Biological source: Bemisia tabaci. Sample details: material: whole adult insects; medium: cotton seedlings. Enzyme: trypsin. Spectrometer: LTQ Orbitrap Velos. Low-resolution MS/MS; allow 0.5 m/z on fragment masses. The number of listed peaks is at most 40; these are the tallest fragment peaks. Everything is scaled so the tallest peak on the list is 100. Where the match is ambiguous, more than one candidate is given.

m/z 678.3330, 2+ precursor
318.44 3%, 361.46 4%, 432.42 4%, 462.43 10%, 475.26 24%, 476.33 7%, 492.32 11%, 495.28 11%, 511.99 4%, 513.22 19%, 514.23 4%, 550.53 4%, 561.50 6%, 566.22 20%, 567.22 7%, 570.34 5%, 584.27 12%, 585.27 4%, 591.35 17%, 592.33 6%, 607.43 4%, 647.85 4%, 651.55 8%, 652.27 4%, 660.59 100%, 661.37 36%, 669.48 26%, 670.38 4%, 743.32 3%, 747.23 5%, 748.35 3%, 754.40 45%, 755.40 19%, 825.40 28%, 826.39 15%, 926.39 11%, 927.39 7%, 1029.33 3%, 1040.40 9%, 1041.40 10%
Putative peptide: ESVNTAYETTLK
Confidence in the match: 90%
Modified residues: none
Chemical formula: C58H94N14O23
Monoisotopic mass: 1354.6616 Da
Intensity explained: 45%
Bond coverage: 8 of 11
Protein's organism: Bemisia tabaci
Observed mass: 1354.651 Da
Assignments: y3 (361.46) | y4 (462.43) | b5-H2O (513.22) | y10++ (570.34) | b6-H2O (584.27) | y5 (591.35) | y5 isotope (592.33) | p-H2O++ (669.48) | b7-H2O (747.23) | y6 (754.40) | y6 isotope (755.40) | y7 (825.40) | y7 isotope (826.39) | y8 (926.39) | y8 isotope (927.39) | y9 (1040.40)